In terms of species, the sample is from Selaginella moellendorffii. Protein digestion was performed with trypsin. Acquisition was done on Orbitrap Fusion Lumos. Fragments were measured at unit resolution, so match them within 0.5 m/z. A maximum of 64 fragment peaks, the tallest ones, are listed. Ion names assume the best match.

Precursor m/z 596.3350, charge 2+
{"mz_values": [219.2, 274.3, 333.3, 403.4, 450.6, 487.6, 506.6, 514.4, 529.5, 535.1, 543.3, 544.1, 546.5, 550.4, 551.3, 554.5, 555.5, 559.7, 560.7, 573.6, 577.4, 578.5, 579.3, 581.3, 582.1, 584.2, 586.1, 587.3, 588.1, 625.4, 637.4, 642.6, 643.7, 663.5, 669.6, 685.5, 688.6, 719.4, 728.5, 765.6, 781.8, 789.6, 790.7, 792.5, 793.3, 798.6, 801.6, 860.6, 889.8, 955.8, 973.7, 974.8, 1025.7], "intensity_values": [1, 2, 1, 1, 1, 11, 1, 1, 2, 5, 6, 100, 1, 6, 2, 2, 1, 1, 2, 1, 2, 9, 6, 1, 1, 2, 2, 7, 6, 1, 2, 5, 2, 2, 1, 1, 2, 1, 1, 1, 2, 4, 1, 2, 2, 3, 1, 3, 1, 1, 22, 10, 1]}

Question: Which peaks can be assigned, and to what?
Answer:
973.7: b9
974.8: b9 isotope
550.4: y5
642.6: b6
789.6: b7
860.6: b8
663.5: y6
529.5: b5
551.3: y5 isotope
643.7: b6 isotope
790.7: b7 isotope

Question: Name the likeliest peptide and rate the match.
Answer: {"QSIAELFALIS": "very strong"}

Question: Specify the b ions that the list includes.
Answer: b5, b6, b7, b8 and b9.